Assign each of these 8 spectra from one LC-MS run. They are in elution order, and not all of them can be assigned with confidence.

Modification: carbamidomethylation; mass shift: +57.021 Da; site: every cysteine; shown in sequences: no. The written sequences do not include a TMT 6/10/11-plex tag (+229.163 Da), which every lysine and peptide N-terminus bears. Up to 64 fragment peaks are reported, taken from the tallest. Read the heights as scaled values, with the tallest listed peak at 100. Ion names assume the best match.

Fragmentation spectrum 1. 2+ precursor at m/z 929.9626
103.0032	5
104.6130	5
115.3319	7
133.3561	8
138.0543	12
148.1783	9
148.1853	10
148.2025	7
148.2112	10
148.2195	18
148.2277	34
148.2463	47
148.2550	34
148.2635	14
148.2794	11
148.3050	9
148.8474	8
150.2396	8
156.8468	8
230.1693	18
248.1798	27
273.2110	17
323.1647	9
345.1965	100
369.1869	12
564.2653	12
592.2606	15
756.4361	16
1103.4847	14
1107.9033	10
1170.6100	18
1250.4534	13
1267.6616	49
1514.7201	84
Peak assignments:
ion	m/z
y7	756.44
y11	1170.61
y12 +P	1267.66
y14 +SC	1514.72
b1 +N[Deamidated]	345.20
b3 +SC	592.26
b8	1103.48
y3-NH3	369.19
a3	564.27
intact tag	230.17
First choice: N[Deamidated]SCPPTSELLGSPNR
Certainty: leaning, 75%

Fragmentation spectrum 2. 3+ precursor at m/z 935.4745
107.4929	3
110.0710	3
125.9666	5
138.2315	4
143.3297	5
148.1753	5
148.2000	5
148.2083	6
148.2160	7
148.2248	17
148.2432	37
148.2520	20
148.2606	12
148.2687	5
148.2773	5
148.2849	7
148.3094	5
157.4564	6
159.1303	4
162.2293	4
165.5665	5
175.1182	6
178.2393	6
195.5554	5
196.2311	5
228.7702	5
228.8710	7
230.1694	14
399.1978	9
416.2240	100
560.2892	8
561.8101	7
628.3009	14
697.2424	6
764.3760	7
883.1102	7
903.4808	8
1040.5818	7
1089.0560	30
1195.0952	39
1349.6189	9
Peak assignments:
ion	m/z
y1 +R	175.12
y4 +PGS	416.22
y6 +PD	628.30
b3 +TNN[Deamidated]	560.29
b5 +GF	764.38
b10	1349.62
b15²⁺	1089.06
b17²⁺ +PD	1195.10
y4-NH3	399.20
intact tag	230.17
First choice: TNN[Deamidated]GFVQNEDILEKDPDPGSR
Certainty: leaning, 80%
Runners-up: TN[Deamidated]NGFVQNEDILEKDPDPGSR - doubtful, 10%

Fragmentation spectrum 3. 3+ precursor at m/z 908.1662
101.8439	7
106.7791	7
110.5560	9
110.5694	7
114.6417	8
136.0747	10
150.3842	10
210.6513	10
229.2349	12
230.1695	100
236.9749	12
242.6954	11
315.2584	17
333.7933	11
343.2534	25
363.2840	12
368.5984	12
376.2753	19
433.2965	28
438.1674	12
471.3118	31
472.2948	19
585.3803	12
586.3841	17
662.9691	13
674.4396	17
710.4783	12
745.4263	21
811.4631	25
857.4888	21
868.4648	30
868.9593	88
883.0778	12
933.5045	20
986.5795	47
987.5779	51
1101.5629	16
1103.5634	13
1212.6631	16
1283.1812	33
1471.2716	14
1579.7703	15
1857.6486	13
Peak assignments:
ion	m/z
y1 +K	376.28
y2 +G	433.30
y4 +LQ	674.44
y7 +PTN	986.58
y10²⁺ +YKD	811.46
y12²⁺ +EN[Deamidated]	933.50
b1 +L	343.25
b2 +Q	471.31
b6	857.49
b8 +EN[Deamidated]	1101.56
b11²⁺ +YKD	868.96
a1	315.26
Y immonium	136.07
intact tag	230.17
y7+i	987.58
First choice: LQIASDEN[Deamidated]YKDPTNLQGK
Certainty: fairly confident, 90%
Monoisotopic mass: 2721.4794 Da; Precursor error: -1.0 ppm; Backbone bonds with an ion: 8 of 17; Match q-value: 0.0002

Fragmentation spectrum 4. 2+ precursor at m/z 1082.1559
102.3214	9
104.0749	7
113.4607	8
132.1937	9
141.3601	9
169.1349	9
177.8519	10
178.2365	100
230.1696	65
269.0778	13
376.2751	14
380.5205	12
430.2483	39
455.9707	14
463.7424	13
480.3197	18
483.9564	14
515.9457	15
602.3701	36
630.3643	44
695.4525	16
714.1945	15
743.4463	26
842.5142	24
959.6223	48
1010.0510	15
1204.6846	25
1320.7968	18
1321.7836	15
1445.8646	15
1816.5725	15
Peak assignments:
ion	m/z
y1 +K	376.28
y3 +PE	602.37
y4 +K	959.62
y7 +FVD	1320.80
b2 +AE	430.25
b4 +LS	630.36
b5 +L	743.45
b6 +V	842.51
intact tag	230.17
First choice: AELSLVFVDKPEK with an M+1 precursor
Certainty: confident, 99%
Monoisotopic mass: 2161.2967 Da; Backbone bonds with an ion: 7 of 12; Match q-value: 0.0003

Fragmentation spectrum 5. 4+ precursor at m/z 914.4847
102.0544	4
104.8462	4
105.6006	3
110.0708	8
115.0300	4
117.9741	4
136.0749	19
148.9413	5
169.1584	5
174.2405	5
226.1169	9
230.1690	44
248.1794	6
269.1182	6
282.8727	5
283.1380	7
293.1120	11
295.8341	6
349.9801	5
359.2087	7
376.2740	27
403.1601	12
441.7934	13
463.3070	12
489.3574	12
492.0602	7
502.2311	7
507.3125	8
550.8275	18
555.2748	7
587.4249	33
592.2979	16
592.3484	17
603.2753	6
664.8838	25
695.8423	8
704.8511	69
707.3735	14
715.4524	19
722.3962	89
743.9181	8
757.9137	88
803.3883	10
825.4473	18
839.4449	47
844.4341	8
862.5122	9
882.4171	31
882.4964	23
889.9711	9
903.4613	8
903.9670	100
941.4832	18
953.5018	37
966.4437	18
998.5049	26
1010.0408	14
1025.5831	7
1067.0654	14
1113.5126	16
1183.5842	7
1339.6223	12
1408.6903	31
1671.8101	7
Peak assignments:
ion	m/z
y1 +K	376.27
y2 +S	463.31
y3 +E	592.35
y4 +D	707.37
y5 +H	844.43
y6 +P	941.48
y7 +G	998.50
y9 +GQ	1183.58
y9²⁺	592.30
y11 +PQ	1408.69
y11²⁺	704.85
b1 +K	587.42
b4²⁺ +PPT	441.79
b5²⁺ +M	507.31
b6²⁺ +S	550.83
b8²⁺ +ID	664.88
b9²⁺ +D	722.40
b10²⁺ +A	757.91
b11²⁺ +Y	839.44
b12²⁺ +E	903.97
b13²⁺ +V	953.50
b14²⁺ +L	1010.04
b15²⁺ +N	1067.07
y8-NH3²⁺	555.27
y11-H2O²⁺	695.84
int. PQ	226.12
int. PQG	283.14
int. YE	293.11
E immonium	102.05
H immonium	110.07
Y immonium	136.07
intact tag	230.17
First choice: KPPTMSIDDAYEVLNLPQGQGPHDESK with an M+1 precursor
Certainty: confident, 99%
Monoisotopic mass: 3652.9015 Da; Backbone bonds with an ion: 21 of 26; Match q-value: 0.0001

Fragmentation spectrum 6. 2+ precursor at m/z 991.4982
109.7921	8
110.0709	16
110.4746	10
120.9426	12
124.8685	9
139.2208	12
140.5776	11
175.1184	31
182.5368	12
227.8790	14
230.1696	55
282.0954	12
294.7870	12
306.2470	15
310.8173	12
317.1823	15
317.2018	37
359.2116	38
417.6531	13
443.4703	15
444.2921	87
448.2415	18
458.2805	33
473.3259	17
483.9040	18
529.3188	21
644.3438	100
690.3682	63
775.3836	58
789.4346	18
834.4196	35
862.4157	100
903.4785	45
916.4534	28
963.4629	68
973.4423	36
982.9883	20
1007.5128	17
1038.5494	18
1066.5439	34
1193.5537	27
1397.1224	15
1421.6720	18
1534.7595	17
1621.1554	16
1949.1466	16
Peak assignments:
ion	m/z
y1 +R	175.12
y4 +GIV	444.29
y8	916.45
y10 +NY	1193.55
y12 +EV	1421.67
y13 +L	1534.76
b1 +S	317.20
b2 +M	448.24
b4 +LE	690.37
b5 +V	789.43
b6 +N	903.48
b7 +Y	1066.54
a7	1038.55
precursor-NH3²⁺	982.99
intact tag	230.17
First choice: SMLEVNYPMEN[Deamidated]GIVR
Certainty: confident, 98%
Monoisotopic mass: 1980.9852 Da; Precursor error: -1.7 ppm; Backbone bonds with an ion: 9 of 14; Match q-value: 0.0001

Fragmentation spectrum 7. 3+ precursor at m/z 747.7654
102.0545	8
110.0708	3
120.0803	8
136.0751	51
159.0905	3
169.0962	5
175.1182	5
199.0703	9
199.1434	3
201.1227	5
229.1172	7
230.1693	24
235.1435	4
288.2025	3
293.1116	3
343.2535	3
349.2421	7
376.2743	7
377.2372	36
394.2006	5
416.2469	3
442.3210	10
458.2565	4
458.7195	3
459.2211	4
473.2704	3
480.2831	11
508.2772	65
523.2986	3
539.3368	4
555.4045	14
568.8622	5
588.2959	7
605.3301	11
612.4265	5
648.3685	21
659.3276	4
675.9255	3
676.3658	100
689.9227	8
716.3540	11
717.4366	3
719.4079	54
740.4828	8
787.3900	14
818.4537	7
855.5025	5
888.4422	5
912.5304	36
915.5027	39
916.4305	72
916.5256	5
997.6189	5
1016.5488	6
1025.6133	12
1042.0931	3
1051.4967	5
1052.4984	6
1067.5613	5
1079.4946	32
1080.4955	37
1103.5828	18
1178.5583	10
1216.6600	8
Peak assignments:
ion	m/z
y1 +R	175.12
y2 +I	288.20
y7	818.45
y8 +P	915.50
y8²⁺	458.26
y9 +T	1016.55
y10 +S	1103.58
y11 +L	1216.66
b1 +L	343.25
b2 +V	442.32
b3 +I	555.40
b4 +G	612.43
b5 +Q	740.48
b6 +N[Deamidated]	855.50
b7 +G	912.53
b8 +I	1025.61
a8	997.62
intact tag	230.17
First choice: LVIGQN[Deamidated]GILSTPAVSCIIR
Certainty: confident, 99%
Monoisotopic mass: 2240.2765 Da; Precursor error: -1.0 ppm; Backbone bonds with an ion: 14 of 18; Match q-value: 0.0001

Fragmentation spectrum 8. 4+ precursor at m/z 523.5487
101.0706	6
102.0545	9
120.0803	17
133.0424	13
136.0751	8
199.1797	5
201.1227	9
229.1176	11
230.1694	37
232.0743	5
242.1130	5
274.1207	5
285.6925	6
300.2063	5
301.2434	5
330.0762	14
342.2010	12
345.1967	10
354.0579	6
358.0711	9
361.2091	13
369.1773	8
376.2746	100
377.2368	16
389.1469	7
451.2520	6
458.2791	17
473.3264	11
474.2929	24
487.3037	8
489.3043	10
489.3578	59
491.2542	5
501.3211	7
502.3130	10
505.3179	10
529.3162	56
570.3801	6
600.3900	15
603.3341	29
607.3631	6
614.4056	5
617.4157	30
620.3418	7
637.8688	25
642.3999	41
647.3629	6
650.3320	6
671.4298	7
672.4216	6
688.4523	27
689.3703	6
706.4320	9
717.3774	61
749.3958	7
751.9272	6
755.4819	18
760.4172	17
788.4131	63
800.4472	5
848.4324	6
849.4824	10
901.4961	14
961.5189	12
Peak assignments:
ion	m/z
y1 +K	376.27
y2 +L	489.36
y3 +Q	617.42
y4 +A	688.45
b1 +M	361.21
b2 +I	474.29
b3 +E	603.33
b4 +N	717.38
b5 +A	788.41
b6 +I	901.50
y3-NH3	600.39
y4-NH3	671.43
a5	760.42
int. LD-CO	201.12
int. LD	229.12
int. CA	232.07
int. LC	274.12
int. ILD	342.20
int. DLC	389.15
Q immonium	101.07
E immonium	102.05
C(cam) immonium	133.04
intact tag	230.17
First choice: MIENAILDLCAQLK with an M+1 precursor
Certainty: confident, 99%
Monoisotopic mass: 2089.1681 Da; Backbone bonds with an ion: 10 of 13; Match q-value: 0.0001

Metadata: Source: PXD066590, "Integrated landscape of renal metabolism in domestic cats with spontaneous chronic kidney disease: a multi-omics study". The sample was sourced from Felis catus. Conditions of this sample: material: kidney cortex. enzyme=trypsin. Which instrument? Orbitrap Fusion Lumos.